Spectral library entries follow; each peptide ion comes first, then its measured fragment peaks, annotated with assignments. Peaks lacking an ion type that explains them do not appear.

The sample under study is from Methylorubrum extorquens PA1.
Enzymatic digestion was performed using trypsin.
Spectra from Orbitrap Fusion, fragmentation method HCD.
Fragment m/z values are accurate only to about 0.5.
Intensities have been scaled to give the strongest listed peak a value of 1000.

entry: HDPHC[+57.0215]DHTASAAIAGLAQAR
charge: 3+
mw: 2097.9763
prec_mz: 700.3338
Mz: [253.1, 445.3, 536.4, 606.3, 615.2, 650.9, 686.6, 694.7, 743.1, 744.5, 799.7, 870.7, 875.6, 924.1, 941.5, 1028.7, 1099.6, 1100.6]
ab: [619, 160, 182, 577, 1000, 546, 597, 142, 308, 278, 312, 205, 126, 762, 176, 164, 163, 127]
label: ["b2", "y4", "b9++", "b11-H2O++", "b11++ or y6", "b12++", "y7", "parent-H2O+++", "b14++", "b6-H2O", "y8", "y9", "y17++", "y18++", "y10", "y11", "y12", "y12 13C"]
Probability: 0.99

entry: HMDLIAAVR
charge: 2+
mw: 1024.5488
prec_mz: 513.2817
Mz: [175.0, 241.2, 269.1, 345.3, 366.0, 384.2, 416.2, 417.1, 497.3, 504.4, 529.5, 530.5, 625.5, 642.5, 643.4, 740.5, 757.5, 758.6, 888.6, 889.5]
ab: [184, 135, 711, 53, 108, 119, 114, 32, 87, 177, 232, 31, 31, 302, 95, 45, 1000, 255, 645, 249]
label: ["y1", "a2", "b2", "y3", "b3-H2O", "b3", "y4", "y4 13C", "b4", "parent-H2O++", "y5", "y5 13C", "y6-NH3", "y6", "y6 13C", "y7-NH3", "y7", "y7 13C", "y8", "y8 13C"]
Probability: 0.99

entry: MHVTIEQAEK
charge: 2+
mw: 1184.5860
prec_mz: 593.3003
Mz: [129.2, 147.1, 241.1, 252.0, 258.1, 269.0, 276.1, 350.2, 368.2, 369.1, 458.3, 469.2, 475.3, 527.9, 564.3, 582.3, 584.6, 604.3, 605.5, 711.4, 717.4, 718.5, 800.4, 818.5, 819.5, 839.5, 917.6, 918.5, 1039.6, 1054.6]
ab: [36, 68, 125, 240, 43, 1000, 40, 33, 352, 49, 30, 34, 65, 481, 30, 25, 88, 74, 18, 34, 81, 33, 25, 501, 149, 20, 646, 193, 20, 41]
label: ["y1-H2O", "y1", "a2", "b2-NH3", "y2-H2O", "b2", "y2", "b3-H2O", "b3", "b3 13C", "y4-NH3", "b4", "y4", "y9++", "b5-H2O", "b5", "parent-H2O++", "y5", "y5 13C", "b6", "y6", "y6 13C", "y7-H2O", "y7", "y7 13C", "b7", "y8", "y8 13C", "b9", "y9"]
Probability: 0.99

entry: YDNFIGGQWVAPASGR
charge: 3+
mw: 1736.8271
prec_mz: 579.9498
Mz: [120.2, 159.1, 244.1, 261.0, 279.3, 355.7, 390.2, 393.1, 470.3, 487.3, 488.2, 532.4, 540.2, 558.3, 559.2, 657.6, 843.5, 878.3, 1081.5]
ab: [258, 375, 326, 90, 131, 87, 154, 94, 86, 1000, 196, 108, 181, 662, 153, 305, 100, 87, 87]
label: ["F immonium", "W immonium", "y5++", "b2-H2O", "b2", "b6++", "y4", "b3", "y5-NH3", "y5", "y5 13C", "b9-H2O++", "b4", "y6", "y6 13C", "y7", "y8", "b8-NH3", "b9"]
Probability: 0.99